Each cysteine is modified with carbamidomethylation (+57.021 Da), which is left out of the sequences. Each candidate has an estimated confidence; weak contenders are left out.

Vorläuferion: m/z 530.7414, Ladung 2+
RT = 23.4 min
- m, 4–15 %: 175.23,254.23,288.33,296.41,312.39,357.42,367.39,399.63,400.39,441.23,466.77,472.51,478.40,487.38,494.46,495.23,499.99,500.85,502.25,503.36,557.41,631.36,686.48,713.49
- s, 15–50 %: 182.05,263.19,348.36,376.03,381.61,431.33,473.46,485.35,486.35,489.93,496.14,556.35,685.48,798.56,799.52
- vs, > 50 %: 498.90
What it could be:
- DM[Oxidation]IEAHYR[Label:13C(6)15N(4)] (0.99)
Modifications: oxidation on M2 and a heavy SILAC label on R8; Elemental formula: C38[13C]6H67N9[15N]4O15S; Theoretical neutral mass: 1059.4683 Da; Error: -0.0 ppm; Share of listed intensity explained: 38%; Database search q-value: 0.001; From protein: Glutamine synthetase (GLN1, P32288); Species: Saccharomyces cerevisiae; Observed mass: 1059.468 Da
Peak annotations: {"b2": 263.19, "y2 or a3": 348.36, "y7²⁺": 473.46, "y3": 485.35, "y4": 556.35, "y4+i": 557.41, "y5": 685.48, "y5+i": 686.48, "b6": 713.49, "y6": 798.56, "y6+i": 799.52}

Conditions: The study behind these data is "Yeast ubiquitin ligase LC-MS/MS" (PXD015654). The material is from Saccharomyces cerevisiae. The sample: material: cells; medium: synthetic complete medium (SILAC light/heavy); time: early logarithmic phase. The protease used was trypsin. Mass spectrometer LTQ Orbitrap Velos, fragmentation CID. Low-resolution MS/MS; allow 0.5 m/z on fragment masses.